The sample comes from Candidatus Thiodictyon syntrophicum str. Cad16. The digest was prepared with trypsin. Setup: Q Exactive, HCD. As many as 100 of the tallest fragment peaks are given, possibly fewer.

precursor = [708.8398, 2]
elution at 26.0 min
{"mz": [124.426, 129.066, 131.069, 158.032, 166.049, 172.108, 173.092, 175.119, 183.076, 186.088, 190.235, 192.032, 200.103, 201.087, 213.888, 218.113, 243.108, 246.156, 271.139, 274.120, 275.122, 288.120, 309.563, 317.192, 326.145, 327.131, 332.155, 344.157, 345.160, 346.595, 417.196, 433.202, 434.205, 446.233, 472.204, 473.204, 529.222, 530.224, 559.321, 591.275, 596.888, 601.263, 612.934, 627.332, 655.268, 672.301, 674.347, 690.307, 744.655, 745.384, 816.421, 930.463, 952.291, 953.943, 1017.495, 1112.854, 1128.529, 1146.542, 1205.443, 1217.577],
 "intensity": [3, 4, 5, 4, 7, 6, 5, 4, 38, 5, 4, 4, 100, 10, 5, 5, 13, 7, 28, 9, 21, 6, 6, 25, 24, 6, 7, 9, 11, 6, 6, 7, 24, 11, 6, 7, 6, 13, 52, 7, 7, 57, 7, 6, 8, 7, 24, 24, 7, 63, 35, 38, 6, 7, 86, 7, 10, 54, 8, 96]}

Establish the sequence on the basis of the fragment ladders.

Charge 2+ and m/z 708.8398 put the neutral mass of the precursor at 1415.665 Da.

y series, reading in from the C-terminus, initial value water plus a proton (19.018):
y1 175.119: +156.101 = R
y2 246.156: +71.037 = A
y3 317.192: +71.036 = A
y4 446.233: +129.041 = E
y5 559.321: +113.088 = L/I
y6 674.347: +115.026 = D
y7 745.384: +71.037 = A
y8 816.421: +71.037 = A
y9 930.463: +114.042 = N
y10 1017.495: +87.032 = S
y11 1146.542: +129.047 = E
y12 1217.577: +71.035 = A
What is left from the last y ion to MH+: 199.10 = tentatively A + Q, order unknown

b ions read from the N-terminal end; the starting point is a proton (1.007):
b2 200.103: +199.096 = tentatively A + Q, order unknown
b3 271.139: +71.036 = A
b? 601.263: +330.124 = residues not identified by this step
b? 672.301: +71.038 = A

These steps get as far as [199.096 Da]AESNAADLEAAR, leaving the gaps open. Any L could be I.

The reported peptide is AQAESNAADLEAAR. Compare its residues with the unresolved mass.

AQ weighs 199.096, for the gap of 199.096.
Calculated mass 1415.664 Da; observed 1415.665 Da.

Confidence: very strong, 99%
Fragment assignments:
b2	200.103
y12	1217.577
y10	1017.495
y7	745.384
b6	601.263
y11	1146.542
y5	559.321
y9	930.463
b2-NH3	183.076
y8	816.421
b3	271.139
y3	317.192
y6	674.347
y4	446.233
int(AE)	201.087
y11-H2O	1128.529
int(SNAA)	344.157
b7-NH3	655.268
b7	672.301
y2	246.156
a2	172.108
int(AES)	288.120
int(AE-CO)	173.092
int(NA)	186.088
y1	175.119